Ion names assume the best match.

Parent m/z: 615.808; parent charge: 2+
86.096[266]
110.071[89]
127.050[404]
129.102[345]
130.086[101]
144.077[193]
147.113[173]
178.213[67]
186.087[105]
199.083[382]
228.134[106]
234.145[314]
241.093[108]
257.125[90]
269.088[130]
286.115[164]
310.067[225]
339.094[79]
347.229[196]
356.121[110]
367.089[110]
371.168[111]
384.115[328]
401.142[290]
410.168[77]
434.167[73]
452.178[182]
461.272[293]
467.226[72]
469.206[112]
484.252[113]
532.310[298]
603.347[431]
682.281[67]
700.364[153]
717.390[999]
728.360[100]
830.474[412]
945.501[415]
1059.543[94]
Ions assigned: -
Candidate sequences: no peptide assigned

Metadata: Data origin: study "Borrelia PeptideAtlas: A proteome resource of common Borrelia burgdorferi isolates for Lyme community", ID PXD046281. Material from Borreliella burgdorferi was analysed. The sample: run type: fraction series; strain: B31-5A4; extract: total proteome, high pH reversed-phase fractionation; fraction: fraction 8.